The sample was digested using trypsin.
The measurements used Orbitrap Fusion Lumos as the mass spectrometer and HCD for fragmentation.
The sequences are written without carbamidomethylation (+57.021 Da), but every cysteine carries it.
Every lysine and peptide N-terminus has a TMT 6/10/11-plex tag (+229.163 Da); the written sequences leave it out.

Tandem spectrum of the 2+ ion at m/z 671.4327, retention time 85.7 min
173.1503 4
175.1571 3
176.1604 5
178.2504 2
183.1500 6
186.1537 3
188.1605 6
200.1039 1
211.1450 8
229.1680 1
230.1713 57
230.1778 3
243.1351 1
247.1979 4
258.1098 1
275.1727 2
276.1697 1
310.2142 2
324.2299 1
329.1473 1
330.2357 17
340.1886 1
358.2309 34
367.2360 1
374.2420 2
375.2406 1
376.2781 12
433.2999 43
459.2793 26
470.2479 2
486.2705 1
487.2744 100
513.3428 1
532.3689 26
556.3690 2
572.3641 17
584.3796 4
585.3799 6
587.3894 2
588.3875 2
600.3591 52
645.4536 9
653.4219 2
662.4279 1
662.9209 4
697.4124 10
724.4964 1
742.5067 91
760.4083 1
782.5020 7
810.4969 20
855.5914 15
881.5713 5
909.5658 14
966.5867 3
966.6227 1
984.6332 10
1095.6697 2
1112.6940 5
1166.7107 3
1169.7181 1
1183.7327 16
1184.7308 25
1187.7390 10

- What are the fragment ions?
  183.15: internal-LP-CO | 211.15: internal-LP | 230.17: intact tag | 243.14: internal-EL | 310.21: internal-PLV | 324.23: internal-LPL | 330.24: a1 | 340.19: internal-ELP | 358.23: b1 | 367.24: internal-PLVG | 376.28: y1 | 433.30: y2 | 459.28: a2 | 470.25: b2-NH3 | 487.27: b2 | 532.37: y3 | 572.36: a3 | 600.36: b3 | 645.45: y4 | 662.43: prec-H2O 2+ | 662.92: prec-NH3 2+ | 697.41: b4 | 742.51: y5 | 782.50: a5 | 810.50: b5 | 855.59: y6 | 881.57: a6 | 909.57: b6 | 966.59: b7 | 966.62: y7-H2O | 984.63: y7

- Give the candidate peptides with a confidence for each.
  QELPLVGK - secure

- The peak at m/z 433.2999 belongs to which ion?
  That peak, m/z 433.2999, is y2: the last 2 residues (GK), charge 1+.

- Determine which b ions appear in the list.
  b1, b2, b3, b4, b5, b6 and b7.

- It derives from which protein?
  Cobyrinic acid ac-diamide synthase (Dhaf_1984, B8FRA9), residues 239 to 246.